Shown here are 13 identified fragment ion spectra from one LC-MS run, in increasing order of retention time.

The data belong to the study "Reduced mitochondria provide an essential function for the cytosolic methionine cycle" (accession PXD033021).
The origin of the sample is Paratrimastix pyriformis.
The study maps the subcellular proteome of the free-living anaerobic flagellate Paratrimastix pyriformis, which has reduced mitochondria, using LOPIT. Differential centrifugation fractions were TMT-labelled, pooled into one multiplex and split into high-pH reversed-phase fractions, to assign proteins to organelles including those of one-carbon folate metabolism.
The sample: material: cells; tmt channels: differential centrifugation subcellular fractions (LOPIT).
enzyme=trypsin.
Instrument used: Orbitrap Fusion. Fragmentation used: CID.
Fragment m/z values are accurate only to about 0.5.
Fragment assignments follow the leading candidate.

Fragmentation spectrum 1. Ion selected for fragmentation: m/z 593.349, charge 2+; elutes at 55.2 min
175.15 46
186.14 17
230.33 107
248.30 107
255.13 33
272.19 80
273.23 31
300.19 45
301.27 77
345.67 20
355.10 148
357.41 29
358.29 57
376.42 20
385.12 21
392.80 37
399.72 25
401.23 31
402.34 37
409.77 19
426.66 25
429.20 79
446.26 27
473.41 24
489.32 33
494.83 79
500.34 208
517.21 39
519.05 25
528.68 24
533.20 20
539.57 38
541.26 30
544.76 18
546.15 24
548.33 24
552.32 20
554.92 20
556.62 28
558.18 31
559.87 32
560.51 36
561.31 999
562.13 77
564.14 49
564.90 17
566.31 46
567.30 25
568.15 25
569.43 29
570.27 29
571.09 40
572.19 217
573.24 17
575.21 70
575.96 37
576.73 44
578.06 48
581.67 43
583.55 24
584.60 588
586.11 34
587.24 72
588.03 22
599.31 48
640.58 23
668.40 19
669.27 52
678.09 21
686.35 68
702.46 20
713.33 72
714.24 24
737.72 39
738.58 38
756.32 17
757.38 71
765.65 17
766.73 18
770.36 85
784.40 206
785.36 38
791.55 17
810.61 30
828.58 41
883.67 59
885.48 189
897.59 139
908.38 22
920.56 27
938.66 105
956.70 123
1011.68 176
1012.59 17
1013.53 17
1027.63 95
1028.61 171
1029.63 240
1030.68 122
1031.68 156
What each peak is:
ion	m/z
y1+	175.15
y3+	402.34
y4+	473.41
y5+	587.24
y6+	686.35
y7+	757.38
y8+	828.58
y9+	885.48
b1+	301.27
b2+	358.29
b3+	429.20
b4+	500.34
b5+	599.31
b6+	713.33
b7+	784.40
b8+	897.59
b9+	1011.68
y2-NH3+	272.19
y5-NH3+	570.27
a3+	401.23
precursor-H2O++	584.60
b6+ 13C	714.24
b7+ 13C	785.36
b9+ 13C	1012.59
First choice: [TMT6plex]-AGAAVNAINR (prob. 0.99)

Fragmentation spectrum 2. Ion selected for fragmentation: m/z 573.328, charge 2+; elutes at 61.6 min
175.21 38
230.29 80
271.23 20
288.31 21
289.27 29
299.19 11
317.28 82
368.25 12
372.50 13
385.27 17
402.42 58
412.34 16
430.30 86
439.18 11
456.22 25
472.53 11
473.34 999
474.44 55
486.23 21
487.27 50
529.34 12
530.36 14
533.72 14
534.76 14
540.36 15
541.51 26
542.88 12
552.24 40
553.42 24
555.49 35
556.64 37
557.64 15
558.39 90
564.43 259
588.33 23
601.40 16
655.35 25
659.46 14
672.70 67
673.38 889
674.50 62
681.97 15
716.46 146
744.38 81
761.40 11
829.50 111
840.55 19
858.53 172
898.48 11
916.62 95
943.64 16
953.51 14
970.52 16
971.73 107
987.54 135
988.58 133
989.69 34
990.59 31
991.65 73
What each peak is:
ion	m/z
y1+	175.21
y2+	288.31
y4+	473.34
y5+	588.33
y7+	716.46
y8+	829.50
b1+	317.28
b2+	430.30
b3+	487.27
b4+	558.39
b5+	673.38
b6+	744.38
b7+	858.53
b8+	971.73
y2-NH3+	271.23
y4-NH3+	456.22
b5-H2O+	655.35
a1+	289.27
precursor-H2O++	564.43
y4+ 13C	474.44
b5+ 13C	674.50
First choice: [TMT6plex]-SIGADANLR (prob. 0.99)

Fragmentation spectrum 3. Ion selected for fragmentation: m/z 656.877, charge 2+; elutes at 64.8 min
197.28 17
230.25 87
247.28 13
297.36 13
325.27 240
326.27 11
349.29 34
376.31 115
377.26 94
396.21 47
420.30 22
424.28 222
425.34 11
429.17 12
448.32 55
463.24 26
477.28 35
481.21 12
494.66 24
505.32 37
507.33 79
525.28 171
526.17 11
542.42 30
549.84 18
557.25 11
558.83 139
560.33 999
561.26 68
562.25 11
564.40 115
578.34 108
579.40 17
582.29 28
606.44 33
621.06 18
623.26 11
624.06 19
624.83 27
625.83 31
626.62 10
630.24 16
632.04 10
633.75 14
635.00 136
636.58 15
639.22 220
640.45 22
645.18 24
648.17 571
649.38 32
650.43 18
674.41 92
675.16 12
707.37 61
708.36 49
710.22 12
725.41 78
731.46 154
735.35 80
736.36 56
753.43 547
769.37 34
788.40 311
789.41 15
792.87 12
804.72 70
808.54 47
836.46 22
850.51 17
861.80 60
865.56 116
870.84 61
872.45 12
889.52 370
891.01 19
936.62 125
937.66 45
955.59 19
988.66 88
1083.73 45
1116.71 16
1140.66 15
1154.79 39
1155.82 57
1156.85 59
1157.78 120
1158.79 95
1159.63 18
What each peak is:
ion	m/z
y1+	376.31
y3+	578.34
y6+	865.56
y7+	936.62
b2+	448.32
b3+	505.32
b4+	606.44
b5+	735.35
b6+	836.46
y3-H2O+	560.33
y6-H2O++	424.28
a1+	349.29
a2+	420.30
precursor-H2O++	648.17
y3-H2O+ 13C	561.26
y3+ 13C	579.40
First choice: [TMT6plex]-FAGTETTK[TMT6plex] (prob. 0.99)

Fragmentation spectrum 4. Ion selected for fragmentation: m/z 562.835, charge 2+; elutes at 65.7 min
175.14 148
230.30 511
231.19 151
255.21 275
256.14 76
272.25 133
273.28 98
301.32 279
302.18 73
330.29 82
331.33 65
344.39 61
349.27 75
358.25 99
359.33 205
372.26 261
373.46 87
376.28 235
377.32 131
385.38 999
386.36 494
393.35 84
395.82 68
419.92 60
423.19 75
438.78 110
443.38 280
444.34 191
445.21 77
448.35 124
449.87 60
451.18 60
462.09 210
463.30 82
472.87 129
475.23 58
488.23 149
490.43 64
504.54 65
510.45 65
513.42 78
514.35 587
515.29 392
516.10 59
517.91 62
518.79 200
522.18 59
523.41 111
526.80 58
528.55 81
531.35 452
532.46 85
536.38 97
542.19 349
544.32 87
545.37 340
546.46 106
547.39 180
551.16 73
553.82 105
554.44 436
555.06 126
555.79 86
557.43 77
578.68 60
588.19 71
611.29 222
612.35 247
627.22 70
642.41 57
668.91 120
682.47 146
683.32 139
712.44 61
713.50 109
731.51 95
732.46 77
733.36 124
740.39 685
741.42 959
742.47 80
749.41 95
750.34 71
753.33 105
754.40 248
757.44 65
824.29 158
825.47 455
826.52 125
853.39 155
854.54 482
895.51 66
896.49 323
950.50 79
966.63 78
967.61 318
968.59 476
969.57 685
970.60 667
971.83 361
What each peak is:
ion	m/z
y1+	175.14
y2+	272.25
y3+	385.38
y4+	514.35
y6+	682.47
y7+	753.33
b1+	301.32
b2+	372.26
b3+	443.38
b6+	740.39
b7+	853.39
b8+	950.50
y2-NH3+	255.21
a2+	344.39
a6+	712.44
y5+ or b5+	611.29
precursor-H2O++	553.82
First choice: [TMT6plex]-AAAAPELPR (prob. 0.99)

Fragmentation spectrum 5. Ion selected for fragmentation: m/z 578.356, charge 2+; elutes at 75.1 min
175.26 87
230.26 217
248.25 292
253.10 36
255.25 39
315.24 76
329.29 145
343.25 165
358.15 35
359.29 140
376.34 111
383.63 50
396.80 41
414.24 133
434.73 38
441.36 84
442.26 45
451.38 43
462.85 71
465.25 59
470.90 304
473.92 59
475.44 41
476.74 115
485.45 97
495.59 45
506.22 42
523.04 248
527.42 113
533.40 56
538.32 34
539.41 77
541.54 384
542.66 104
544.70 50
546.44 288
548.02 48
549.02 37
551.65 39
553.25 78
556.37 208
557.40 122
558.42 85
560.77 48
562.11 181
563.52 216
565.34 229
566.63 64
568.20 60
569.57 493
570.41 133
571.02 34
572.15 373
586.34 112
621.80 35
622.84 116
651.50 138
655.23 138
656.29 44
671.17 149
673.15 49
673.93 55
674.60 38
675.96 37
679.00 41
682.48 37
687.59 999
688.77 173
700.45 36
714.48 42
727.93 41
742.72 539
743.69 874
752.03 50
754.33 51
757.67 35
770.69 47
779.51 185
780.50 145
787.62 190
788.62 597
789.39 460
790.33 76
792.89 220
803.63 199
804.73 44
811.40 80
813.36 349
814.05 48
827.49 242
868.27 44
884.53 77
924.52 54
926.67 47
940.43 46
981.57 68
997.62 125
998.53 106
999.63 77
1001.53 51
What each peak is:
ion	m/z
y1+	175.26
y6+	655.23
y8+	813.36
b7+	884.53
b8+	981.57
y2-NH3+	255.25
a1+	315.24
y3+ or b1+	343.25
y4+ or b2+	414.24
y7+ or b5+	742.72
precursor-H2O++	569.57
y6+ 13C	656.29
First choice: [TMT6plex]-LASLQAAPR (prob. 0.90)

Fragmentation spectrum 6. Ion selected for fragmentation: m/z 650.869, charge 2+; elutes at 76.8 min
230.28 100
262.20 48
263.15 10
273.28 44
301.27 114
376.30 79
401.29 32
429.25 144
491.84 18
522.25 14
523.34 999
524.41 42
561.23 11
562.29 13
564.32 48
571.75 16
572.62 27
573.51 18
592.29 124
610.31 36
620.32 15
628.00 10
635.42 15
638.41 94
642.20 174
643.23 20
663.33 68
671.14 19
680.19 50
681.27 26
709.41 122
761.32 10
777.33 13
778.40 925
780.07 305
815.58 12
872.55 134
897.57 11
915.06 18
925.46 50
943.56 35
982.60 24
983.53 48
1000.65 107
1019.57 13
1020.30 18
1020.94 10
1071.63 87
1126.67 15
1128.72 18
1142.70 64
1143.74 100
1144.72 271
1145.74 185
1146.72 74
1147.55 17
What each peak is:
ion	m/z
y1+	376.30
y2+	523.34
y3+	638.41
y4+	709.41
y5+	872.55
y6+	1000.65
b1+	301.27
b2+	429.25
b3+	592.29
b4+	663.33
b5+	778.40
b6+	925.46
y6-H2O+	982.60
y6-NH3+	983.53
a1+	273.28
a2+	401.29
a3+	564.32
precursor-H2O++	642.20
y2+ 13C	524.41
First choice: [TMT6plex]-AQYADFK[TMT6plex] (prob. 0.99)

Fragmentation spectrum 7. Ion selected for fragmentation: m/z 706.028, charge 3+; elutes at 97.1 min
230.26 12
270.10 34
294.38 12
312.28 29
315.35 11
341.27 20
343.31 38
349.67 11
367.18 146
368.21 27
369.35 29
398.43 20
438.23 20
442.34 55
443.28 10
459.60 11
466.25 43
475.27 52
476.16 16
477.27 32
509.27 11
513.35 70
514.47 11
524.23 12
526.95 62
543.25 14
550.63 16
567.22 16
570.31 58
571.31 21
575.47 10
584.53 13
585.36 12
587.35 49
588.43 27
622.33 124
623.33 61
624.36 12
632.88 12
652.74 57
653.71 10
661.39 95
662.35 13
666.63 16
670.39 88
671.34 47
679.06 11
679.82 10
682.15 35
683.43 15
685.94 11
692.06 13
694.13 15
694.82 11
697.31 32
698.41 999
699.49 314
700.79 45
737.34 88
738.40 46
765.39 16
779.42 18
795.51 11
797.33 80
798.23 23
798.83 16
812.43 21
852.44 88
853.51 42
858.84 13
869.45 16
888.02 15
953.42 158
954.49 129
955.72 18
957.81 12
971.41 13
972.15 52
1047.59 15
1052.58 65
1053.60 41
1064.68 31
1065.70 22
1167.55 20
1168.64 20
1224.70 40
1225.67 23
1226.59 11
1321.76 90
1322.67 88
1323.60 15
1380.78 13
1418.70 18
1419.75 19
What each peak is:
ion	m/z
y2+	312.28
y3+	475.27
y4+	622.33
y5+	737.34
y5++	369.35
y6+	852.44
y7+	953.42
y7++	477.27
y8+	1052.58
y8++	526.95
y9+	1167.55
y11+	1321.76
y11++	661.39
b1+	343.31
b2+	442.34
b3+	513.35
b4+	570.31
b5+	698.41
b9+	1064.68
y12-H2O++	700.79
b8-H2O++	466.25
b14-H2O++	812.43
a5+	670.39
b2+ 13C	443.28
y3+ 13C	476.16
b3+ 13C	514.47
b4+ 13C	571.31
y4+ 13C	623.33
b5+ 13C	699.49
y5+ 13C	738.40
y6+ 13C	853.51
y8+ 13C	1053.60
b9+ 13C	1065.70
y11+ 13C	1322.67
First choice: [TMT6plex]-IVAGQPPGDVTDDFYHR (prob. 0.99)

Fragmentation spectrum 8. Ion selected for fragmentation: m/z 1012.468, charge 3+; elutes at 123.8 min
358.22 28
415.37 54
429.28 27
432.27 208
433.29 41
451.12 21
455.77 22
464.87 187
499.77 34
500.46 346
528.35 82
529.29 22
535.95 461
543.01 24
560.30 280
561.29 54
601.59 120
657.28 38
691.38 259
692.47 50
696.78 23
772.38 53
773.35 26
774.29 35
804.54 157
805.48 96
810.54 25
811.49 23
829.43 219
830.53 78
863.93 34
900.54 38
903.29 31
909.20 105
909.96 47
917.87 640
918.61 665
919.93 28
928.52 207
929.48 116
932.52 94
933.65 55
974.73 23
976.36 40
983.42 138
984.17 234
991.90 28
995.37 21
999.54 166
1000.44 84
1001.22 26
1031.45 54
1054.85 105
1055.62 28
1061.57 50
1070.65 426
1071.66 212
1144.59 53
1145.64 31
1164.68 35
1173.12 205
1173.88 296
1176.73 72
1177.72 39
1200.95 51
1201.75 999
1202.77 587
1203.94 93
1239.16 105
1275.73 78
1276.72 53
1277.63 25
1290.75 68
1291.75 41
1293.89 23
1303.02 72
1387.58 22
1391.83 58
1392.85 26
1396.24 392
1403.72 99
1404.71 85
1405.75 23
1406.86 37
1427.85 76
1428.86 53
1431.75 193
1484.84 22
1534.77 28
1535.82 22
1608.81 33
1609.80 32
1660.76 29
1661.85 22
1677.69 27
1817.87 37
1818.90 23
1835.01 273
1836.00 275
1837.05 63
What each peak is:
ion	m/z
y3+	432.27
y4+	560.30
y5+	691.38
y6+	804.54
y7+	932.52
y8+	1061.57
y9+	1176.73
y10+	1290.75
y13+	1608.81
y15++	917.87
y16++	983.42
y18++	1054.85
b1+	358.22
b2+	429.28
b3+	528.35
b5+	772.38
b6+	829.43
b7+	928.52
b7++	464.87
b8+	999.54
b9+	1070.65
b9++	535.95
b10+	1201.75
b10++	601.59
b12+	1427.85
b13+	1484.84
b20++	1173.12
a3+	500.46
a7+	900.54
y3+ 13C	433.29
b3+ 13C	529.29
y4+ 13C	561.29
y5+ 13C	692.47
b5+ 13C	773.35
y6+ 13C	805.48
b6+ 13C	830.53
b7+ 13C	929.48
y7+ 13C	933.65
b8+ 13C	1000.44
b9+ 13C	1071.66
y9+ 13C	1177.72
b10+ 13C	1202.77
y10+ 13C	1291.75
b12+ 13C	1428.86
y13+ 13C	1609.80
First choice: [TMT6plex]-QAVEDGVAAMPEGC[Carbamidomethyl]TNDEQLMQWAR (prob. 0.99)

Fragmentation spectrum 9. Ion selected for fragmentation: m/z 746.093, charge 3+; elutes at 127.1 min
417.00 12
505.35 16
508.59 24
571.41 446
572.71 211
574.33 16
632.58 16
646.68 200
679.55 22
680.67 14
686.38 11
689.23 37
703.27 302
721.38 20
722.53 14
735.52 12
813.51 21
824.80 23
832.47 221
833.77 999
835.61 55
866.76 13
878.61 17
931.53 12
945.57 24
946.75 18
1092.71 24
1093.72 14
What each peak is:
ion	m/z
y5+	832.47
y6+	945.57
y7+	1092.71
y12++	833.77
b3+	571.41
b6+	878.61
b7++	508.59
b8++	572.71
b9++	646.68
b10++	703.27
y6+ 13C	946.75
y7+ 13C	1093.72
First choice: [TMT6plex]-LLDPPLHEFLPTEEK[TMT6plex] (prob. 0.99)

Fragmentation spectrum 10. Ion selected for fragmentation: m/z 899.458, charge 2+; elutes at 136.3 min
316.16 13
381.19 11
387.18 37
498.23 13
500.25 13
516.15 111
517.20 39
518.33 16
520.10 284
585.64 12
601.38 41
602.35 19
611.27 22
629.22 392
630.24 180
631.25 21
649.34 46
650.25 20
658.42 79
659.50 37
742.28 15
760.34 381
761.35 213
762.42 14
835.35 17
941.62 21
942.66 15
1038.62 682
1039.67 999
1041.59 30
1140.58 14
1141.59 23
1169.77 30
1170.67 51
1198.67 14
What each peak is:
ion	m/z
y4+	658.42
y6+	941.62
y7+	1038.62
y7++	520.10
y8+	1169.77
b3+	316.16
b4+	387.18
b5+	516.15
b6+	629.22
b7+	760.34
b10+	1140.58
b5-H2O+	498.23
b6-H2O+	611.27
b7-H2O+	742.28
b5+ 13C	517.20
b6+ 13C	630.24
y4+ 13C	659.50
b7+ 13C	761.35
y6+ 13C	942.66
First choice: [Acetyl]-SEGAELMPPWGPQK[TMT6plex] (prob. 0.99)

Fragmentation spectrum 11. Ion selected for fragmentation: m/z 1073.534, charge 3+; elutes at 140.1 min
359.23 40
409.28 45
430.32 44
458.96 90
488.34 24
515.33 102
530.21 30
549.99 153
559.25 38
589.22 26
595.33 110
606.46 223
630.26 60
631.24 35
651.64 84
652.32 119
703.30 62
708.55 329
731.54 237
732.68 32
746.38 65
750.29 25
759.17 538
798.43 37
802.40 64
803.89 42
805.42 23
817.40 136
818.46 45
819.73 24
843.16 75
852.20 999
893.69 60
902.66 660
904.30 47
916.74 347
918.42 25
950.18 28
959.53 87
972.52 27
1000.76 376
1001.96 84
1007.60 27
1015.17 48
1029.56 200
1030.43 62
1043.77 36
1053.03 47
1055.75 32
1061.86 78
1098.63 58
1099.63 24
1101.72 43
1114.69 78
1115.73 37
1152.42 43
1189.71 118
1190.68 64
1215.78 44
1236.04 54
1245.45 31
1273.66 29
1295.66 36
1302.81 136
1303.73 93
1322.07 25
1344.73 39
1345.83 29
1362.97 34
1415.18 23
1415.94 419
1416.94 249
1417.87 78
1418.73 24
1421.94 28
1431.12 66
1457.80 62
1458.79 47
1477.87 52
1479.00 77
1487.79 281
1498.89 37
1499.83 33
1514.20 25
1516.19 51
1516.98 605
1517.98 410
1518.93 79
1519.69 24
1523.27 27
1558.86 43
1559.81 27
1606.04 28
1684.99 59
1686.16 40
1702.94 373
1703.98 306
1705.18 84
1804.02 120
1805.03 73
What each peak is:
ion	m/z
y4+	430.32
y7+	731.54
y10+	1000.76
y11+	1114.69
y12+	1215.78
y13+	1362.97
y14+	1477.87
y15+	1606.04
y16+	1702.94
y16++	852.20
y17+	1804.02
y17++	902.66
y21++	1152.42
b5+	746.38
b6+	817.40
b7+	916.74
b7++	458.96
b8+	1029.56
b8++	515.33
b9+	1189.71
b9++	595.33
b10+	1302.81
b10++	652.32
b11+	1415.94
b11++	708.55
b12+	1516.98
b12++	759.17
b12-H2O+	1498.89
y7+ 13C	732.68
b6+ 13C	818.46
b8+ 13C	1030.43
y11+ 13C	1115.73
b9+ 13C	1190.68
b10+ 13C	1303.73
b11+ 13C	1416.94
b12+ 13C	1517.98
y16+ 13C	1703.98
y17+ 13C	1805.03
First choice: [TMT6plex]-DANTDAVLC[Carbamidomethyl]ILTPQDM[Oxidation]TNPTATAEAIAR (prob. 0.99)

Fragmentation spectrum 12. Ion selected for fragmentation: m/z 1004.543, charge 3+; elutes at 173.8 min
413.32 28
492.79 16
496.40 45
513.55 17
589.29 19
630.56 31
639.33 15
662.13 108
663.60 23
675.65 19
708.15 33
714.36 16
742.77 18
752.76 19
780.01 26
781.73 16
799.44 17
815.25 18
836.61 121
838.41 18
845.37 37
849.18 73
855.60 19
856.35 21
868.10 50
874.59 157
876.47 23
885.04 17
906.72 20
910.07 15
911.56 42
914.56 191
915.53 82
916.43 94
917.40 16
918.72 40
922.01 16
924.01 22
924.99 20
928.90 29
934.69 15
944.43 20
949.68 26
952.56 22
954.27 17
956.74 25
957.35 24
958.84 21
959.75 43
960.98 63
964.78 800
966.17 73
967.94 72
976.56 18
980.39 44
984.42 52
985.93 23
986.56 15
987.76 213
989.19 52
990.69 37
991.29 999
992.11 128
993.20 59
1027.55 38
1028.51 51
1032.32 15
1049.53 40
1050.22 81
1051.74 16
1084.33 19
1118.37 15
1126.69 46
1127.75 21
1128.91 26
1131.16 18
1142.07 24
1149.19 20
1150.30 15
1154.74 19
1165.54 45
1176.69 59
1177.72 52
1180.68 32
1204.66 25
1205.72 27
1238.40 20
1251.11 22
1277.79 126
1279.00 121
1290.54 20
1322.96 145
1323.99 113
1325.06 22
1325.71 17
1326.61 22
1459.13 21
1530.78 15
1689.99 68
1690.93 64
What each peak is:
ion	m/z
y8+	914.56
y10+	1126.69
y12+	1322.96
y12++	662.13
y16++	868.10
y17++	918.72
b9+	1176.69
b10+	1277.79
b14+	1689.99
b13-H2O++	780.01
b14-H2O++	836.61
y8+ 13C	915.53
y10+ 13C	1127.75
b9+ 13C	1177.72
y12+ 13C	1323.99
b14+ 13C	1690.93
First choice: [TMT6plex]-FSVGLDNDVTPDSLPVVLPLSEEALR (prob. 0.90)

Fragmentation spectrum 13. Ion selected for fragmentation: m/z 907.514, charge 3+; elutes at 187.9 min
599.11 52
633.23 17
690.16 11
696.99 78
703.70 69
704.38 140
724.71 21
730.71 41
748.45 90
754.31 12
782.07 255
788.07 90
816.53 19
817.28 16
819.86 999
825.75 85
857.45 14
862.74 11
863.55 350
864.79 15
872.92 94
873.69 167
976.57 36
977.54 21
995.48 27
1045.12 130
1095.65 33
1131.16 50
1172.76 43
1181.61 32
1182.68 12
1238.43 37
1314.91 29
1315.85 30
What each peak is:
ion	m/z
y9+	976.57
y12+	1314.91
b8++	599.11
b10++	704.38
b13++	872.92
y9+ 13C	977.54
y12+ 13C	1315.85
First choice: [TMT6plex]-LAQLFHEQPLPQLPFVTATLLD (prob. 0.90)